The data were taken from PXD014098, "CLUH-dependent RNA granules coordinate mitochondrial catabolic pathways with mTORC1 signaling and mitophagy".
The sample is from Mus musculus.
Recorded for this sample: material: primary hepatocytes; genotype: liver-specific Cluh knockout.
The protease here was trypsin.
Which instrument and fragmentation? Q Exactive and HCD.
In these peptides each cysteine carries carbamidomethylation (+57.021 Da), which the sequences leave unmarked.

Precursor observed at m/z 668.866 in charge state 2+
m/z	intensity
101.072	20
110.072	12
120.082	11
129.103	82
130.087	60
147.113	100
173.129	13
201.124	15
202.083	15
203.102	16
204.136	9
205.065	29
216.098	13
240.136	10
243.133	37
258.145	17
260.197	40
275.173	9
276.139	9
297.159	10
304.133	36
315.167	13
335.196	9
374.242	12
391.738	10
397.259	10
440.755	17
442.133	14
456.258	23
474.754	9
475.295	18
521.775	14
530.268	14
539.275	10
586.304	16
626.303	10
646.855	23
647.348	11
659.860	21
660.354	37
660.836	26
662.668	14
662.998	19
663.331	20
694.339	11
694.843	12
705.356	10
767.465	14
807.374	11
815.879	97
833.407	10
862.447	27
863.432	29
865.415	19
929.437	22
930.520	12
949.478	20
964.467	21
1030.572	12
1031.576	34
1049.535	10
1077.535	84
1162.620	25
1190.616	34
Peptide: TTNERFLSQIK
Reliability: 99%
Calculated monoisotopic mass: 1335.7147 Da; Share of listed intensity explained: 44%; Cleavages seen: 5 of 10; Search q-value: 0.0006; Organism: Mus musculus
Labelled peaks: [(147.113, "y1"), (1077.535, "b9"), (129.103, "y1-H2O"), (130.087, "y1-NH3"), (260.197, "y2"), (660.354, "precursor-NH3^2"), (1190.616, "b10"), (862.447, "b7"), (1162.620, "a10"), (659.860, "precursor-H2O^2"), (949.478, "b8"), (101.072, "imm Q"), (475.295, "y4"), (203.102, "b2"), (530.268, "b9-H2O^2"), (120.082, "imm F"), (1049.535, "a9"), (539.275, "b9^2")]